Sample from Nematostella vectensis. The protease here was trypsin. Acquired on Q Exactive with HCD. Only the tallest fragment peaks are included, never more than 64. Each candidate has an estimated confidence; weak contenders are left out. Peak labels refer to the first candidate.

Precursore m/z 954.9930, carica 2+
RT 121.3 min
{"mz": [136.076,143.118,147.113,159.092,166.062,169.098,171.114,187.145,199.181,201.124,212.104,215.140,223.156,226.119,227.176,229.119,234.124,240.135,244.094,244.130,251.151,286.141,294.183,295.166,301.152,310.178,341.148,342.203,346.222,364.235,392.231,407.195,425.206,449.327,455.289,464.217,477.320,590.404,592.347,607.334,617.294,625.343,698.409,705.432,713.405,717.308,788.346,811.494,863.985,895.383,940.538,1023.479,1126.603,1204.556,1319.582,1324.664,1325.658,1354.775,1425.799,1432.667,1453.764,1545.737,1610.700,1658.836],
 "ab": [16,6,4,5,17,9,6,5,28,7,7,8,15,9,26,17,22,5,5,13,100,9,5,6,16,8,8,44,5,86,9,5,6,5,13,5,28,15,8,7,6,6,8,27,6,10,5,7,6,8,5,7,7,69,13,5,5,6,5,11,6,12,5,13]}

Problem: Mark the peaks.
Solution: y2 = 310.178; y3 = 425.206; y5 = 717.308; y10 = 1204.556; y11 = 1319.582; y12 = 1432.667; y14 = 1658.836; b2 = 251.151; b3 = 364.235; b4 = 477.320; b5 = 590.404; b6 = 705.432; y3-H2O = 407.195; b3-H2O = 346.222; a2 = 223.156; a4 = 449.327; int. LL-CO = 199.181; int. LD-CO = 201.124; int. LL = 227.176; int. LD = 229.119; int. DK = 244.130; int. LLD = 342.203; int. LLLD = 455.289; int. PGSFVE = 617.294; imm Y = 136.076

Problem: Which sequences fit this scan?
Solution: LHLLLDPGSFVEYDKY, probability 99%

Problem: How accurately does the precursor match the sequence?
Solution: Referenced to the computed m/z of 954.9907, the error is +2.4 ppm.

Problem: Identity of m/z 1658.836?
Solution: The ion y14 gives the peak at m/z 1658.836; it corresponds to the last 14 residues (LLLDPGSFVEYDKY), charge 1+.

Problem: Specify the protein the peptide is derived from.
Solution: Propionyl-CoA carboxylase beta chain, mitochondrial (NEMVEDRAFT_v1g188859, A7SED5), residues 80 to 95.